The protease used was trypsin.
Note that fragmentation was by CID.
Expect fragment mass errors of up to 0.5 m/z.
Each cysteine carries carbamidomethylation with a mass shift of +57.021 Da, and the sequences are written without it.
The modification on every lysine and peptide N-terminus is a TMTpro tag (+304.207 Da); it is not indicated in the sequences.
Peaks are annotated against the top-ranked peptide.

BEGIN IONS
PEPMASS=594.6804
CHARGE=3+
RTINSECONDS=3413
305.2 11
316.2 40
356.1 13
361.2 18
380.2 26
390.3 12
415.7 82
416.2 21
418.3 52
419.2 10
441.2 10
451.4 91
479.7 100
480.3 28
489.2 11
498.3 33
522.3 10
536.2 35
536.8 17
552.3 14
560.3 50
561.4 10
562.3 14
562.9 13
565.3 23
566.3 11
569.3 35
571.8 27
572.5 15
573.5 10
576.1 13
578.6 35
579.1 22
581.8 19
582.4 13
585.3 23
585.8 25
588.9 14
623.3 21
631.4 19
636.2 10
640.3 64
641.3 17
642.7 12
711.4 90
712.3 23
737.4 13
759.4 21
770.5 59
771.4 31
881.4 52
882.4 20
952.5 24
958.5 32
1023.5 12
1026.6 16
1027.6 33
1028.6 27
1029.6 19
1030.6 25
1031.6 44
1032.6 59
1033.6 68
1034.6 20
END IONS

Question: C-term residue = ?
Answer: The residue is arginine (R).

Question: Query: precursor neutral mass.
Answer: From (m/z − 1.00728) × 3 we get 1781.019 Da.

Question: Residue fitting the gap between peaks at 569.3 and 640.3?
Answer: That is a gap of 71.0, so it matches alanine (A) (residue mass 71.0).

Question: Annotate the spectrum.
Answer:
356.1  y7++
361.2  y3
390.3  a1
418.3  b1
419.2  b1 iso1
441.2  y9++
479.7  b8++
489.2  b2
498.3  y4
536.2  b9++
552.3  y5-NH3
560.3  b3
561.4  b3 iso1
562.9  b10-H2O++
569.3  y5
571.8  b10++
588.9  p-H2O+++
631.4  b4
640.3  y6
641.3  y6 iso1
711.4  y7 or b13++
759.4  b5
881.4  y9
882.4  y9 iso1
952.5  y10
958.5  b8
1023.5  y11

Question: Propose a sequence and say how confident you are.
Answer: LAAAQAAGLAAAHSVR
Probability: 0.99

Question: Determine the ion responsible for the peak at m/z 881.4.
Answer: m/z 881.4 is assigned as y9, that is, the last 9 residues (GLAAAHSVR), charge 1+.